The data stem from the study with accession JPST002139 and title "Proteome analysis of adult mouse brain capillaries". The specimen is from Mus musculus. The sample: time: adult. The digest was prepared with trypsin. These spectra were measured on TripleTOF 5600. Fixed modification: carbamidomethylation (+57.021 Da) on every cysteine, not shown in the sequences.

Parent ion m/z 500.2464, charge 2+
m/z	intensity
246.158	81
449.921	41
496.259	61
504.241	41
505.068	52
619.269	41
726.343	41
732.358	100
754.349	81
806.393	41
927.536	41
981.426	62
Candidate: [Gln->pyro-Glu]-QRLDEEAR
Confidence in the match: secure
PTMs: cyclisation to pyroglutamate on the N-terminus; Molecular formula: C40H66N14O16; Precursor mass error: +0.1 ppm; Backbone bonds with an ion: 4 of 7; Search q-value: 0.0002; From protein: Neurofilament heavy polypeptide (Nefh, P19246); Residues: 181-188; Stretches of unproven order: Q1-R2, A7-R8
Peak labels:
246.158	81	y2
449.921	41	unknown
496.259	61	b4
504.241	41	y4
505.068	52	unknown
619.269	41	y5
726.343	41	a6
732.358	100	y6
754.349	81	b6
806.393	41	unknown
927.536	41	unknown
981.426	62	unknown